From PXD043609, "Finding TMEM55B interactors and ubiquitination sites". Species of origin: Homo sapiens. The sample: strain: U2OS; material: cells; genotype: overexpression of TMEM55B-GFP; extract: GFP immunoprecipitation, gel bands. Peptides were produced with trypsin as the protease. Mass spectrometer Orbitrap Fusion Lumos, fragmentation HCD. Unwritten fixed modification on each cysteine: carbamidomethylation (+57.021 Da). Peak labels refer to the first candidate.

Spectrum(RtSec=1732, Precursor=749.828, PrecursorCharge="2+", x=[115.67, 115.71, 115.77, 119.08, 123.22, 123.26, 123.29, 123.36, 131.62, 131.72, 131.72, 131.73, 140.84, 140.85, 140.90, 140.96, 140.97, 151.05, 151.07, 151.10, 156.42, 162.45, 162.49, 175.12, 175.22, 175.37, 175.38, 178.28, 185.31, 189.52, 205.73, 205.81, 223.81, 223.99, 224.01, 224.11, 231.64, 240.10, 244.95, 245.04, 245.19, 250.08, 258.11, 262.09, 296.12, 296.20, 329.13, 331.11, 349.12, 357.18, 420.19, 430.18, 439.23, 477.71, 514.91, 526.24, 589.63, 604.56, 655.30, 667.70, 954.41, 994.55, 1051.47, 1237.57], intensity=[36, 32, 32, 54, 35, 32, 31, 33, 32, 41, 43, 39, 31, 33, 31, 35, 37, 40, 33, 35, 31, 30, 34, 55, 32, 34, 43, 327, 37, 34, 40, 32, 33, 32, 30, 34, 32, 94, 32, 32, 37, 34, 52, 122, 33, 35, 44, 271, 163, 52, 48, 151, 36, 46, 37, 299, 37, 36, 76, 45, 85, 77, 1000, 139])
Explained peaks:
- y1, 175.12
- y3, 439.23
- y5, 655.30
- y8, 954.41
- y8^2+, 477.71
- y9, 1051.47
- y9^2+, 526.24
- y11, 1237.57
- b2, 262.09
- b3, 349.12
- b3-H2O, 331.11
- b4-H2O, 430.18
Possible identities:
  TCSVPPSDTDTYR (firm)
Formula: C61H95N17O25S; Bonds covered: 7 of 12; Measured neutral mass: 1497.641 Da